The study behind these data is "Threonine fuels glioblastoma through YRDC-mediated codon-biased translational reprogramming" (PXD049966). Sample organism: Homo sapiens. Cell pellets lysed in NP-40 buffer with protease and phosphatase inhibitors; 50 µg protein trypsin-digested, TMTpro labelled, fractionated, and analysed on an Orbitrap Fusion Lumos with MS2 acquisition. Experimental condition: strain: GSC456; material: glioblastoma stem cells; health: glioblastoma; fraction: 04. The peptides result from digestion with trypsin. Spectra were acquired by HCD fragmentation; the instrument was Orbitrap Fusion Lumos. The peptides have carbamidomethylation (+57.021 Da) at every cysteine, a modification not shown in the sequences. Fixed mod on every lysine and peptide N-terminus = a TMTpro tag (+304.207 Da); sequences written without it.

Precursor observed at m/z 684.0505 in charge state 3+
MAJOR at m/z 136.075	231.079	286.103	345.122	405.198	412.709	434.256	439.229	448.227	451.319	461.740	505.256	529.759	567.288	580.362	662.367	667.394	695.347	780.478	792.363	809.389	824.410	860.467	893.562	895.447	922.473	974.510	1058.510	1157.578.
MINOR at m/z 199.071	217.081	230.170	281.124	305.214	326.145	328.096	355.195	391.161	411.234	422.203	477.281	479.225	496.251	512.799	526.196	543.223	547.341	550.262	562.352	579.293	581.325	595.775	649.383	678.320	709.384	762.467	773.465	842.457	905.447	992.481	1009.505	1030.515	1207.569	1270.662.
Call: EFQDAYVLLSEK
P(correct): 0.99
Formula: C82[13C]14H150N16[15N]4O28; Precursor mass error: +0.8 ppm; Intensity explained: 51%; Bond coverage: 11 of 11; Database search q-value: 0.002; Protein match: 60 kDa heat shock protein, mitochondrial (HSPD1, P10809); Location: 238-249; Organism: Homo sapiens; Measured neutral mass: 2049.130 Da; Specificity: one end was not made by the enzyme; Order taken from the database: none
Assignments: [(451.319, "y1"), (580.362, "y2"), (667.394, "y3"), (780.478, "y4"), (893.562, "y5"), (434.256, "b1"), (581.325, "b2"), (709.384, "b3"), (824.410, "b4"), (895.447, "b5"), (1058.510, "b6"), (1157.578, "b7"), (1270.662, "b8"), (562.352, "y2-H2O"), (649.383, "y3-H2O"), (762.467, "y4-H2O"), (1030.515, "a6"), (199.071, "internal SE-H2O"), (217.081, "internal SE"), (391.161, "internal FQD"), (136.075, "imm Y"), (305.214, "whole tag")]